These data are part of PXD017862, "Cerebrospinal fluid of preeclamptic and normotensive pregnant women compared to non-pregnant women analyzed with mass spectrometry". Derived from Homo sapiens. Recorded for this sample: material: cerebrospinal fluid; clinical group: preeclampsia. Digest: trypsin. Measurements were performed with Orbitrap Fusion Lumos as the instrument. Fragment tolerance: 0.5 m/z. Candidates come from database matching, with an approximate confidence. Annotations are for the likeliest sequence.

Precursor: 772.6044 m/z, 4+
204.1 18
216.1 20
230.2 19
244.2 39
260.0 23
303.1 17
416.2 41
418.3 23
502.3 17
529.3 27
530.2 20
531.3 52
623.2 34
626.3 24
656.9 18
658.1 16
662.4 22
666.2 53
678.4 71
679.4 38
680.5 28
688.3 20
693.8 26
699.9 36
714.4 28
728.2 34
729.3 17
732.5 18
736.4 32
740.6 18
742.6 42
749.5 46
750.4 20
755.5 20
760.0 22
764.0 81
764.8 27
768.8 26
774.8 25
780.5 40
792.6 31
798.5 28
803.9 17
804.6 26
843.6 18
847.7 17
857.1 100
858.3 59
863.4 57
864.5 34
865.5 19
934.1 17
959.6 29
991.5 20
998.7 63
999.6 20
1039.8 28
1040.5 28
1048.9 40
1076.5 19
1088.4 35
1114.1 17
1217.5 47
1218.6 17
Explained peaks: 418.3 (y3 +NER) | 531.3 (y4 +L) | 678.4 (y5 +F) | 749.5 (y6 +A) | 863.4 (y7 +N) | 991.5 (y8 +Q) | 688.3 (y12^2) | 529.3 (b5) | 1076.5 (b10) | 728.2 (b13^2 +KHL) | 792.6 (b14^2 +E) | 857.1 (b15^2 +E) | 623.2 (b17^3 +PG) | 998.7 (b18^2 +E) | 666.2 (b18^3) | 1048.9 (b19^2 +T) | 699.9 (b19^3) | 742.6 (b20^3 +Q) | 626.3 (b6-H2O) | 714.4 (b7-NH3 or y18^3) | 679.4 (y5 13C) | 750.4 (y6 13C) | 864.5 (y7 13C)
Peptide matches: {"GERGEDSSEEKHLEEPGETQNAFLNER": "99%"}
Modifications: none
Elemental formula: C126H195N39O52
Theoretical neutral mass: 3086.3813 Da
Explained intensity: 46%
Bond coverage: 13 of 26
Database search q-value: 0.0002